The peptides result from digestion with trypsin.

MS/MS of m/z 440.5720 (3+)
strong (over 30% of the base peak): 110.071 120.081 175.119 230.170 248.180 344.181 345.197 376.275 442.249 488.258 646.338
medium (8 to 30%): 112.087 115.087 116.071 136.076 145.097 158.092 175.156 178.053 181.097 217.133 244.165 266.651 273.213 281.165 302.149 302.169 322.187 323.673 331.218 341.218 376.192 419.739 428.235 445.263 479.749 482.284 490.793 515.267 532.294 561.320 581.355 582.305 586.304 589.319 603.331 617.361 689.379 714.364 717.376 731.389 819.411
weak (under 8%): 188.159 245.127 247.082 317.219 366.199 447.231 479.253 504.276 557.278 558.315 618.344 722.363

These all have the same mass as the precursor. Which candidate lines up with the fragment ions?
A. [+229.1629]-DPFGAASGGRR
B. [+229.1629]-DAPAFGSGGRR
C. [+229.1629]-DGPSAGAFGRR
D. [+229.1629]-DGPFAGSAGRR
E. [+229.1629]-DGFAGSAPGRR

A. Matched b and y ions: 15 for A, 9 for B, 6 for C, 8 for D and 5 for E.

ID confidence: secure
Labelled peaks: R-NH3 immonium = 112.087 | F immonium = 120.081 | y1-NH3+ = 158.092 | y1+ = 175.119 | internal-PF-CO = 217.133 | intact tag = 230.170 | internal-PF = 245.127 | y5++ = 266.651 | internal-PFG = 302.149 | y6++ = 302.169 | y2+ = 331.218 | b1+ = 345.197 | y8++ = 366.199 | y4-NH3+ = 428.235 | b2+ = 442.249 | y4+ = 445.263 | y10-H2O++ = 479.253 | y10-NH3++ = 479.749 | y10++ = 488.258 | y5-NH3+ = 515.267 | y5+ = 532.294 | a3+ = 561.320 | y6-NH3+ = 586.304 | b3+ = 589.319 | y6+ = 603.331 | a4+ = 618.344 | b4+ = 646.338 | a5+ = 689.379 | y8-NH3+ = 714.364 | b5+ = 717.376 | y8+ = 731.389